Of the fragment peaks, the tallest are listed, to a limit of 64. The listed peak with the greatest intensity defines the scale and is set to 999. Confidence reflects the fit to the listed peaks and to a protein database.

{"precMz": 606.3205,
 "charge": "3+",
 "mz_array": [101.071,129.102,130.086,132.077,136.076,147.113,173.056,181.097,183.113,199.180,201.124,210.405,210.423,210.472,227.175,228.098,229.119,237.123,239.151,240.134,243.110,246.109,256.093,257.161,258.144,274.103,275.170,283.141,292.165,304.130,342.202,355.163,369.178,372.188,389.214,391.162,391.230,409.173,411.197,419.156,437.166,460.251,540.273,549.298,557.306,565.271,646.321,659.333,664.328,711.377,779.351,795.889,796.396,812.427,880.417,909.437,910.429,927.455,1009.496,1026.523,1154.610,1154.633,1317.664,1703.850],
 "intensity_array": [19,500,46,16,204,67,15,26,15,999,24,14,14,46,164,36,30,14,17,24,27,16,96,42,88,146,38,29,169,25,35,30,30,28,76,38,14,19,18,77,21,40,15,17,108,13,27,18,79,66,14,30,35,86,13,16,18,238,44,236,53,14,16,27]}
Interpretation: LLDGTYKVDTAT(-18.01)PANQK - 75% or LLDGTYKVDT(-18.01)ATPANQK - 10% or something else - 15%
From protein: Flagellin (hag, P02968)
Position in protein: 137-153
Protein's organism: Bacillus subtilis
Fragment annotation for the leading candidate:
147.113 → y1
275.170 → y2
389.214 → y3
460.251 → y4
557.306 → y5
711.377 → y7
812.427 → y8
927.455 → y9
1026.523 → y10
1154.610 → y11
1317.664 → y12
659.333 → y12++
795.889 → y15++
1703.850 → y16
227.175 → b2
342.202 → b3
129.102 → y1-H2O
130.086 → y1-NH3
257.161 → y2-H2O
258.144 → y2-NH3
372.188 → y3-NH3
540.273 → y5-NH3
909.437 → y9-H2O
910.429 → y9-NH3
1009.496 → y10-NH3
199.180 → a2
173.056 → int DG
181.097 → int T(-18.01)P
201.124 → int LD-CO
229.119 → int LD
243.110 → int NQ
256.093 → int DGT-H2O
274.103 → int DGT
283.141 → int PAN
292.165 → int YK
411.197 → int PANQ
437.166 → int DGTY
101.071 → Imm-Q
136.076 → Imm-Y
796.396 → y15++ isotope

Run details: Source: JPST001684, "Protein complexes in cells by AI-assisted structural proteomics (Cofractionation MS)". The biological material was derived from Bacillus subtilis subsp. subtilis str. 168. Recorded for this sample: strain: 168. Digest: trypsin. Measured on Q Exactive.